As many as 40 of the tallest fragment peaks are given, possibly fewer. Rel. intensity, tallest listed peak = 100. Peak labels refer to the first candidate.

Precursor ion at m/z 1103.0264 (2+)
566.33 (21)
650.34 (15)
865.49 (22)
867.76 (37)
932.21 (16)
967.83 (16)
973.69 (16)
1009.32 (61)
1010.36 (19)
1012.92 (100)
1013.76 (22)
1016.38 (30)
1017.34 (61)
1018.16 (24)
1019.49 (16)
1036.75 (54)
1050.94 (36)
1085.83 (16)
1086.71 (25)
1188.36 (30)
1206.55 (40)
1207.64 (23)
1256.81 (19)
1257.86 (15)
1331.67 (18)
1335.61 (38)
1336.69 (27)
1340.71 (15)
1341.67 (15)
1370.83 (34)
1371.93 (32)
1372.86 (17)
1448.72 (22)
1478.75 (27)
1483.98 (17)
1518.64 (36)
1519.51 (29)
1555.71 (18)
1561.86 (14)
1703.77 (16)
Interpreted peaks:
650.34 → y6
865.49 → y8 +SQ
1206.55 → y10 +H[+57.0215]F
1335.61 → y11 +E
1448.72 → y12 +I
1561.86 → y13 +L
867.76 → y15++ +GD
932.21 → y16++ +E
1017.34 → y18++ +VA
1340.71 → b12
1555.71 → b14 +SQ
1207.64 → y10 iso1
1336.69 → y11 iso1
1341.67 → b12 iso1
Best hit: GDVAEGDLIEH[+57.0215]FSQFGAVEK, 90%
Modified residues: carbamidomethylation on H11 | Formula: C97H145N25O34 | Calculated monoisotopic mass: 2204.0386 Da | Cleavages seen: 9 of 19 | From protein: Heterogeneous nuclear ribonucleoprotein A0 (Hnrnpa0, A0ABK0LU98) | Observed mass: 2204.038 Da

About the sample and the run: Material from Rattus norvegicus was analysed. Sample conditions: strain: A10 (ATCC CRL-1476); material: aortic vascular smooth muscle cells; medium: high glucose DMEM with 10% fetal bovine serum; treatment: rabbit serum control pull-down; extract: immunoprecipitate eluate. The protease used was trypsin. Instrument: LTQ Orbitrap Elite (fragmentation by CID). Low-resolution MS/MS; allow 0.5 m/z on fragment masses.